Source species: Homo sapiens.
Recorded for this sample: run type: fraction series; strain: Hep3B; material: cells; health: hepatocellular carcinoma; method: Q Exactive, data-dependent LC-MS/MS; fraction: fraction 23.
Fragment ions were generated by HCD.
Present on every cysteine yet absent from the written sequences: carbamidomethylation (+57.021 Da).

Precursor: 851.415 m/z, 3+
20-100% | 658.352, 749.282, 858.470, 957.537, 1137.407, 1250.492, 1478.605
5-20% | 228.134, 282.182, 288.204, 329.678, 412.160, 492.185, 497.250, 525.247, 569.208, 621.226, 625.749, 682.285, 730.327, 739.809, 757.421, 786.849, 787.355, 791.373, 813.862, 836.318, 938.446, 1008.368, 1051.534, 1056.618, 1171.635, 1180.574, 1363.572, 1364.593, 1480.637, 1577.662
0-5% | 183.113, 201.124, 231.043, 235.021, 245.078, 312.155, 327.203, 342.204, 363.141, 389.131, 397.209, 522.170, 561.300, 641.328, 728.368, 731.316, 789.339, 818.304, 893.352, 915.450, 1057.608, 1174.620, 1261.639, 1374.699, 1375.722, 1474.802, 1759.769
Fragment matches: 183.11 internal-VT-H2O, 201.12 internal-VT, 245.08 internal-DE, 288.20 y(2), 329.68 y(6)^2, 342.20 internal-LLD, 363.14 b(3)-NH3, 389.13 internal-SGDE, 492.19 b(4)-NH3, 561.30 y(5), 569.21 b(10)-NH3^2, 621.23 b(5)-NH3, 625.75 b(11)-NH3^2, 641.33 y(6)-NH3, 658.35 y(6), 739.81 b(13)-NH3^2, 749.28 b(6)-NH3, 757.42 y(7), 789.34 b(14)-NH3^2, 836.32 b(7)-NH3, 858.47 y(8), 938.45 b(17)-H2O^2, 957.54 y(9), 1008.37 b(9)-NH3, 1137.41 b(10)-NH3, 1171.64 y(11), 1250.49 b(11)-NH3, 1363.57 b(12)-NH3, 1478.61 b(13)-NH3, 1577.66 b(14)-NH3
Leading candidate: QHNEEQSGDELLDVVTVPSGELR at M+1 (prob. 90%)
Chemical formula: C106H171N31O42
Calculated monoisotopic mass: 2550.2198 Da
Bond coverage: 7 of 22
Protein match: Fanconi anemia group I protein (FANCI, Q9NVI1)
Protein's organism: Homo sapiens
Measured neutral mass: 2551.223 Da (M+1 peak)
Stretches of unproven order: Q1-L12, D13-V14, S19-E21, L22-R23